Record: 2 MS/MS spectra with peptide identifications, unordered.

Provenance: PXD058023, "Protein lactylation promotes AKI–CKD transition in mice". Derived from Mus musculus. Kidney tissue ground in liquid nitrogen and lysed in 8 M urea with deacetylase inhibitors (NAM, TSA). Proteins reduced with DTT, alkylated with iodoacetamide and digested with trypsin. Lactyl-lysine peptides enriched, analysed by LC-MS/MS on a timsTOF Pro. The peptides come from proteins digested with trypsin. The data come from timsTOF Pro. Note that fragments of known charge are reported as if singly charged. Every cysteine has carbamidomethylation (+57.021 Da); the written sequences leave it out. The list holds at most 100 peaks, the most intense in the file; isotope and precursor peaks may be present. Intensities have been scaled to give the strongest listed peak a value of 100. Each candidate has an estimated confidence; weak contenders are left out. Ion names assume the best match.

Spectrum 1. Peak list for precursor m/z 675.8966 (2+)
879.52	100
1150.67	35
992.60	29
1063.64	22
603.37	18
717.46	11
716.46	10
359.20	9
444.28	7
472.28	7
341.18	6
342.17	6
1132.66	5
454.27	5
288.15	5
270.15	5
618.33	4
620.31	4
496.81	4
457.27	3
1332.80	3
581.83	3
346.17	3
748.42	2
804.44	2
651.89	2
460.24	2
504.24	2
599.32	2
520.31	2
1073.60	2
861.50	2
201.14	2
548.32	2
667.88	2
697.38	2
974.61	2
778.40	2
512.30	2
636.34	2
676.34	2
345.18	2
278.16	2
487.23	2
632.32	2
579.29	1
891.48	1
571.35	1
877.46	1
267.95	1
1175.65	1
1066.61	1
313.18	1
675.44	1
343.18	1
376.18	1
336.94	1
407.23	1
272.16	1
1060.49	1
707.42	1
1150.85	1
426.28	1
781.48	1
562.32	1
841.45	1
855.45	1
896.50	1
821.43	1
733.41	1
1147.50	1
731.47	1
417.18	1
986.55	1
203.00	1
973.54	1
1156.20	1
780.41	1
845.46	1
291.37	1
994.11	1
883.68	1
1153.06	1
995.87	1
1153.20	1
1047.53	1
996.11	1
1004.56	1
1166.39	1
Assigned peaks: 270.15 = b3-H2O, 272.16 = int LSA, 288.15 = b3, 341.18 = b4-H2O, 359.20 = b4, 444.28 = a5, 454.27 = b5-H2O, 457.27 = int LEK(hib), 472.28 = b5, 496.81 = y7^2+, 603.37 = y4, 716.46 = y5, 748.42 = b7, 861.50 = y6-H2O, 877.46 = b8, 879.52 = y6, 974.61 = y7-H2O, 992.60 = y7, 1063.64 = y8, 1073.60 = b9-H2O, 1132.66 = y9-H2O, 1150.67 = y9
Candidates, best first:
#1 SLSAIYLEK(hib)LK (confidence 85%)
#2 SLSAIYLEKLK(hib) (confidence 5%)

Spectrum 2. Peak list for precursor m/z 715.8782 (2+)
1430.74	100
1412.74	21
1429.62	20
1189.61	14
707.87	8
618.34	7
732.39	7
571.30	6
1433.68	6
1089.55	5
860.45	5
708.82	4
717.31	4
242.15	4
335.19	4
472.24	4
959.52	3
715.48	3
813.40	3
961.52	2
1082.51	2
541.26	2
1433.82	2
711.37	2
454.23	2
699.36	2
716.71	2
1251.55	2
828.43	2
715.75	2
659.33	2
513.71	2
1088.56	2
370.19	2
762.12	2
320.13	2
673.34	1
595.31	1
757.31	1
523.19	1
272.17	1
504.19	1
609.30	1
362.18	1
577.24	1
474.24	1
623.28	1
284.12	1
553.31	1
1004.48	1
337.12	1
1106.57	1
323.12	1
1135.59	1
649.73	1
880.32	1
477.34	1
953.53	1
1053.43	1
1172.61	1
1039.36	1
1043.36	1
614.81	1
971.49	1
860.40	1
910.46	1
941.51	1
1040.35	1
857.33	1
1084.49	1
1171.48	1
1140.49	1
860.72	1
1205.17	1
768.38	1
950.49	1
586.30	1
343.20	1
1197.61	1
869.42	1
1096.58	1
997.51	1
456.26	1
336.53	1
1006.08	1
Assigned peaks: 242.15 = b2, 335.19 = y3, 454.23 = b4-H2O, 472.24 = b4, 571.30 = b5, 586.30 = y11-H2O^2+, 595.31 = y11^2+, 618.34 = y6, 659.33 = y12^2+, 699.36 = b6, 732.39 = y7, 813.40 = b7, 860.45 = y8, 910.46 = b8, 941.51 = y9-H2O, 959.52 = y9, 997.51 = b9, 1088.56 = y10, 1096.58 = b10, 1189.61 = y11, 1197.61 = b11, 1430.74 = parent
Candidates, best first:
#1 LQTEVQNPSVTSK (confidence 99%)